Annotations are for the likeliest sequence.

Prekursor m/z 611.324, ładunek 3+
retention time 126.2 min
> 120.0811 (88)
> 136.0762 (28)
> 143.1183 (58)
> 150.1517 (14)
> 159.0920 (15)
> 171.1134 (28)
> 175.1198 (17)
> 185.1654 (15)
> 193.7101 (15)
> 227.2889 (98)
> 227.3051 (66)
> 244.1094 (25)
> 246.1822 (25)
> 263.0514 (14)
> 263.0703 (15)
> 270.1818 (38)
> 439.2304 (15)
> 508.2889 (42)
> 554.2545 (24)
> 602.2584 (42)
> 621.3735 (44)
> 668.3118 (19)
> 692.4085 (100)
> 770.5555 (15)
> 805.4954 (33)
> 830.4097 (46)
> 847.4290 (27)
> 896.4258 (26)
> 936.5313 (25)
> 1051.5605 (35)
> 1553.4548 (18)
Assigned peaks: y1 = 175.1198 | y4 = 508.2889 | y5 = 621.3735 | y6 = 692.4085 | y7 = 805.4954 | y8 = 936.5313 | y9 = 1051.5605 | b2 = 244.1094 | b6 = 668.3118 | b8 = 896.4258 | PNNI internal = 439.2304 | PNNID internal = 554.2545 | imm(F) = 120.0811 | imm(W) = 159.0920
Possible identities: {"WGVPNNIDMIALSFVR": 0.99}
Chemical formula: C84H130N22O22S | Backbone bonds with an ion: 9 of 15 | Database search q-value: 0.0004 | Neutral mass: 1830.950 Da | Residues the ladder does not order: W1-G2, V3-N6, S13-V15

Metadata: The biological material was derived from Arabidopsis thaliana. Recorded for this sample: strain: Col-0; material: seedlings, 7-day-old; extract: streptavidin pull-down of biotinylated proteins, on-bead trypsin digest. The proteins had been digested by trypsin. Measured on Orbitrap Exploris 480 (HCD).